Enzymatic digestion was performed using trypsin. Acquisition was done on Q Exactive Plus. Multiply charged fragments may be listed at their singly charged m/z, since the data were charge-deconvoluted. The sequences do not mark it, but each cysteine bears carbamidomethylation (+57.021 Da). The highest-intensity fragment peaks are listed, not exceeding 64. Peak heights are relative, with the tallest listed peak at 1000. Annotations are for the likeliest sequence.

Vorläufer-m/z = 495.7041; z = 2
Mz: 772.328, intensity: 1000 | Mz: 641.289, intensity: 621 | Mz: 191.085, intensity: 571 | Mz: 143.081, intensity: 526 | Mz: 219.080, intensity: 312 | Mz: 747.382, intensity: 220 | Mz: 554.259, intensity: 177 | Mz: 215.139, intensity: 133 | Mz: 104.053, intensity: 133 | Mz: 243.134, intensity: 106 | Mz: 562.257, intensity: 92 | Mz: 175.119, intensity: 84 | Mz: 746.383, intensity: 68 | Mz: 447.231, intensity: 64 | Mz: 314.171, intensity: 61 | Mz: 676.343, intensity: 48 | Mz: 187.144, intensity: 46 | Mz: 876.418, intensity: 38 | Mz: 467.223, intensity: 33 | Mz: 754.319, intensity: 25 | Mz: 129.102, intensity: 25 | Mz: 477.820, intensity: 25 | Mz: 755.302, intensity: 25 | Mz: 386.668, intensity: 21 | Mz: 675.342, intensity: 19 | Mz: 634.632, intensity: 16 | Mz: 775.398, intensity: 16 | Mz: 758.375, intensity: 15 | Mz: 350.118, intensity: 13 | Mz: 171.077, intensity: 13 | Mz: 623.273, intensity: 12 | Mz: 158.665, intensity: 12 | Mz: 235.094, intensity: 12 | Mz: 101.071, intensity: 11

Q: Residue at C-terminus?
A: Arginine (R)

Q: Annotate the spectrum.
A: y1 (175.12), y3 (467.22), y4 (554.26), y5 (641.29), y6 (772.33), y6 2+ (386.67), b2 (219.08), b3 (350.12), y5-H2O (623.27), y6-H2O (754.32), y6-NH3 (755.30), a2 (191.09), imm M (104.05)

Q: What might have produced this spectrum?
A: SMMSSYER, 99%

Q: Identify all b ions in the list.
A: b2 and b3.

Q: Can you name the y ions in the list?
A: y1, y3, y4, y5 and y6.